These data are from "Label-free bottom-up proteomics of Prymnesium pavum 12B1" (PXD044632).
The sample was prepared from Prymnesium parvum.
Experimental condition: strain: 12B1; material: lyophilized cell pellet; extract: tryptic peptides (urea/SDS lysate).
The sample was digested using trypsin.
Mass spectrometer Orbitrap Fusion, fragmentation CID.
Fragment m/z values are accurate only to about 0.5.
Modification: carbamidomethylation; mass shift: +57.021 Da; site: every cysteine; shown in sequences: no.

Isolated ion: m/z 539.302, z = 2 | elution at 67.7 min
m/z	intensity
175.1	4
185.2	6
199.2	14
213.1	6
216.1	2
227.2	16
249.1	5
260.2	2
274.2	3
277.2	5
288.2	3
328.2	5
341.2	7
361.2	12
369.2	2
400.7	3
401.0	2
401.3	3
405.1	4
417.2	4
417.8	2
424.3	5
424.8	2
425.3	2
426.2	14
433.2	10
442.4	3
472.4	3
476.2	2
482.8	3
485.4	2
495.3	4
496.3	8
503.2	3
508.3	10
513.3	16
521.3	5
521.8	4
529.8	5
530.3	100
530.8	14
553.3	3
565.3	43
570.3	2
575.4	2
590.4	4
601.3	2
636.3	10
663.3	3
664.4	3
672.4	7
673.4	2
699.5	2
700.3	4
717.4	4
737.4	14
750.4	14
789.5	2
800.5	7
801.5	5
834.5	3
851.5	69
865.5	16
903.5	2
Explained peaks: y1 +R (175.1), y2 +V (274.2), y3 +S (361.2), y4 +F (508.3), y5 +G (565.3), y6 +A (636.3), y7 +N (750.4), y8 +T (851.5), y8^2 (426.2), y9^2 +L (482.8), b2 +LL (227.2), b3 +T (328.2), b4 +N (442.4), b5 +A (513.3), b7 +GF (717.4), b9 +SV (903.5), y8-17 (834.5), b4-18 (424.3), b5-18 (495.3), b5-17 (496.3), b6-17 (553.3), b7-17 (700.3), a2 (199.2), a5 (485.4), precursor-18^2 (530.3)
Best hit: LLTNAGFSVR
Probability: 0.99
Theoretical neutral mass: 1076.5978 Da; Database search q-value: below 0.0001; Protein's organism: Prymnesium parvum; Stretches of unproven order: none